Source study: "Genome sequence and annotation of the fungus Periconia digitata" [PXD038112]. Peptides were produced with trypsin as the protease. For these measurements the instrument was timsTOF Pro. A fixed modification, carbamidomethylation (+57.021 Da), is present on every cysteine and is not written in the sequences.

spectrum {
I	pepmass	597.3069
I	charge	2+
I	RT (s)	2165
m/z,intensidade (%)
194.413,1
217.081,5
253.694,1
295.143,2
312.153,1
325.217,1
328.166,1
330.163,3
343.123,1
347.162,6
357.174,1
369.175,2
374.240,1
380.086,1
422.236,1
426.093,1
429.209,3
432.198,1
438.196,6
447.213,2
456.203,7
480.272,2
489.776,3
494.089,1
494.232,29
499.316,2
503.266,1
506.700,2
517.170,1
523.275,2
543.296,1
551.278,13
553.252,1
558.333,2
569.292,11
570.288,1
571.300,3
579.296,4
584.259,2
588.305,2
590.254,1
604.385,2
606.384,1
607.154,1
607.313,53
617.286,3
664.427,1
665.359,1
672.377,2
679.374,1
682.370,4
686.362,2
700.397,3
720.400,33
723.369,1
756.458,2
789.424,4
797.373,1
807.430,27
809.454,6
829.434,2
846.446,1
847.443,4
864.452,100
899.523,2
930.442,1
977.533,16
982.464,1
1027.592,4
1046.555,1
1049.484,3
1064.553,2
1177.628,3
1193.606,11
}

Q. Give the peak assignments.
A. 864.452 [y8]; 607.313 [y5]; 720.400 [y6]; 494.232 [y4]; 807.430 [y7]; 977.533 [y9]; 1193.606 [precursor]; 569.292 [b6-H2O]; 456.203 [b5-H2O]; 347.162 [y3]; 217.081 [b2]; 682.370 [b7-H2O]; 847.443 [b8]; 789.424 [y7-H2O]; 330.163 [b3]; 829.434 [b8-H2O]; 480.272 [y9-H2O²⁺]; 369.175 [b4-H2O]; 588.305 [precursor-H2O²⁺]; 1064.553 [y10]; 374.240 [int. ILF]; 312.153 [b3-H2O]; 846.446 [y8-H2O]; 1046.555 [y10-H2O]

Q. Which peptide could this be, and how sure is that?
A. ESLGSILFGDR - near certain, 99%

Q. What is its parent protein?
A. Transmembrane 9 superfamily member (PDIGIT_LOCUS8122, A0A9W4XRN6), residues 86 to 96.

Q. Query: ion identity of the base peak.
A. That's y8 at m/z 864.452, in other words the last 8 residues (GSILFGDR), charge 1+.

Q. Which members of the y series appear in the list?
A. y3, y4, y5, y6, y7, y8, y9 and y10.